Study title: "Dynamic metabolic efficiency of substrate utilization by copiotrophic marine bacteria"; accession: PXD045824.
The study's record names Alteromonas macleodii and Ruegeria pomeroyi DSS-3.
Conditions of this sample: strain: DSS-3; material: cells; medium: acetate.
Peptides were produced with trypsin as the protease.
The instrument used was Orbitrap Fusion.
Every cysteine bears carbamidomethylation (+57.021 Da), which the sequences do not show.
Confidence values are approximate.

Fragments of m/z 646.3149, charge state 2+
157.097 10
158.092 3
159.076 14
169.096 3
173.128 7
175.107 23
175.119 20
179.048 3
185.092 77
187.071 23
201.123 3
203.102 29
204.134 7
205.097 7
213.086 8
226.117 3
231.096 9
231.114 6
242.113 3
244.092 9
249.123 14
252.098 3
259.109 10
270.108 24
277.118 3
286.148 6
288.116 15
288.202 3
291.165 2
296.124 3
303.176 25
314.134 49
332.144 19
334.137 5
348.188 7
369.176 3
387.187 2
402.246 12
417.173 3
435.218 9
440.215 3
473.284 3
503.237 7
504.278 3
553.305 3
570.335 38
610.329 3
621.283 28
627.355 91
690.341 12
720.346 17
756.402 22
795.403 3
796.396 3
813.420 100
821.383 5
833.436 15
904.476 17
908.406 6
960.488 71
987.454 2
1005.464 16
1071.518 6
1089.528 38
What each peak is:
175.119	y_1 +R
303.176	y_2 +Q
402.246	y_3 +V
473.284	y_4 +A
570.335	y_5 +P
627.355	y_6 +G
756.402	y_7 +E
813.420	y_8 +G
960.488	y_9 +F
1089.528	y_10 +E
203.102	b_2 +TT
332.144	b_3 +E
158.092	y_1-NH3
286.148	y_2-NH3
553.305	y_5-NH3
610.329	y_6-NH3
795.403	y_8-H2O
796.396	y_8-NH3
1071.518	y_10-H2O
185.092	b_2-H2O
314.134	b_3-H2O
175.107	a_2
159.076	int GE-CO
169.096	int PA
187.071	int GE
205.097	int FG
213.086	int TE-H2O
226.117	int GPA
231.096	int TE
244.092	int GEG
249.123	int EF-CO
259.109	int EF-H2O
277.118	int EF
334.137	int EFG
ID: TTEFGEGPAVQR, probability 99%
Mods: none
Mass error: -4.0 ppm
Intensity explained: 75%
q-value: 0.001
Protein match: Succinate dehydrogenase flavoprotein subunit (sdhA, Q5LXE8)
Residues: 126-137
Protein's organism: Ruegeria pomeroyi
Stretches of unproven order: none